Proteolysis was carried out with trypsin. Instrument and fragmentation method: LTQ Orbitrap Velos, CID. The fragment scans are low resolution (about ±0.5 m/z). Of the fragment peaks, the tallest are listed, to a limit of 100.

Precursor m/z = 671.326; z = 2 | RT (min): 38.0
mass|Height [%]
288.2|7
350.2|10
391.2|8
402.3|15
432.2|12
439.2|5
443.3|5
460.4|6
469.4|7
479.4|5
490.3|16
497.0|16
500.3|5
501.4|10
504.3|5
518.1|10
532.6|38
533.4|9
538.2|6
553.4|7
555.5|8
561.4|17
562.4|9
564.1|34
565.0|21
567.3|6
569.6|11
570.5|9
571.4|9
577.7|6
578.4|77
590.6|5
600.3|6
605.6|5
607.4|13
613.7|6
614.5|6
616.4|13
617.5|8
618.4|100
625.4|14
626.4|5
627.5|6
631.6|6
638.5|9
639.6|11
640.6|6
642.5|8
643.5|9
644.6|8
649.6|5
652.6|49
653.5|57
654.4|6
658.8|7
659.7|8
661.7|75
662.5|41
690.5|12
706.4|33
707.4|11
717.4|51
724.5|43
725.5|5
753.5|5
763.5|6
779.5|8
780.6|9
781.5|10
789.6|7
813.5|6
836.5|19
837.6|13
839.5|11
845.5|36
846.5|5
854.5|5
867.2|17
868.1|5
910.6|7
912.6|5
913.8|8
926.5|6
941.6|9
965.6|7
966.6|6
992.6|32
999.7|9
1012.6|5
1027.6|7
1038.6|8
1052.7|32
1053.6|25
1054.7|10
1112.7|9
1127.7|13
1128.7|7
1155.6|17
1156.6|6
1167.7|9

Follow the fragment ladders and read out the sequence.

For the precursor at m/z 671.326 in charge state 2+, the neutral mass is 1340.637 Da.

Starting from water plus a proton (19.018), the y series reads from the C-terminus:
y? 432.2: +413.2 = residues left unassigned
y? 561.4: +129.2 = E
y? 618.4: +57.0 = G
y? 717.4: +99.0 = V
y? 845.5: +128.1 = K/Q
y? 992.6: +147.1 = F
y? 1155.6: +163.0 = Y
Taking the last y ion from MH+ leaves 186.0 = a gap consistent with W, or A + D, or E + G, or S + V

b ladder as read from the N-terminus, with a proton (1.007) as the base:
b? 625.4: +624.4 = residues left unassigned
b? 724.5: +99.1 = V
b? 781.5: +57.0 = G
b? 910.6: +129.1 = E
b? 1038.6: +128.0 = K/Q
b? 1167.7: +129.1 = E
The gap from the last b ion to the whole peptide (MH+, less water) is 155.9, which corresponds to R

Combined: <gap 186.0>YF(K/Q)VGE(K/Q)ER. These steps give only the mass of each gap.

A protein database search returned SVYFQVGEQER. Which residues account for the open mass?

Gap 186.0 -> SV (186.100)
Peptide mass: 1340.636 Da (calculated).

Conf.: 99%
Fragment ions: 432.2 y3, 561.4 y4, 618.4 y5, 717.4 y6, 845.5 y7, 992.6 y8, 497.0 y8 2+, 1155.6 y9, 578.4 y9 2+, 625.4 b5, 724.5 b6, 781.5 b7, 910.6 b8, 1038.6 b9, 1167.7 b10, 600.3 y5-H2O, 479.4 b4-H2O, 607.4 b5-H2O, 706.4 b6-H2O, 763.5 b7-H2O, 469.4 a4, 753.5 a7, 626.4 b5 isotope, 707.4 b6-H2O isotope, 725.5 b6 isotope, 846.5 y7 isotope, 1156.6 y9 isotope